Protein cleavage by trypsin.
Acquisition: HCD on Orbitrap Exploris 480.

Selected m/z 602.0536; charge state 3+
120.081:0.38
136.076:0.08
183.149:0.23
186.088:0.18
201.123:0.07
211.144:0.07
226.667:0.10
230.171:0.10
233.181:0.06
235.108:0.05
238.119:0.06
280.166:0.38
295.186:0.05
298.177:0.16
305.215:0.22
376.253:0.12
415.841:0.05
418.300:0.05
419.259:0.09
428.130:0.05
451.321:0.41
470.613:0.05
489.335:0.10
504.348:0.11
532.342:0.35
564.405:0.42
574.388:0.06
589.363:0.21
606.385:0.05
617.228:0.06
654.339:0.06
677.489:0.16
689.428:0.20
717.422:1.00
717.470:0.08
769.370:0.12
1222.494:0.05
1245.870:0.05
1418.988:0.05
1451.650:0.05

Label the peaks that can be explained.
451.321 [y1+] | 564.405 [y2+] | 677.489 [y3+] | 419.259 [b2+] | 532.342 [b3+] | 589.363 [b4+] | 717.422 [b5+] | 504.348 [a3+] | 689.428 [a5+] | 183.149 [internal PL-CO] | 186.088 [internal GQ] | 201.123 [internal LS] | 211.144 [internal PL] | 280.166 [internal PLS-H2O] | 298.177 [internal PLS] | 305.215 [tag ion]

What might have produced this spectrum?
{"[TMTpro]-GGIGQPLSLLLK[TMTpro]": "confident, 99%"}

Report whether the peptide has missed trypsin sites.
None were missed.

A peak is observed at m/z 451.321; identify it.
That's y1+ at m/z 451.321, in other words the last residue (K), charge 1+.

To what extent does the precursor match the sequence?
By calculation the m/z is 602.0566, which means an error of -4.9 ppm.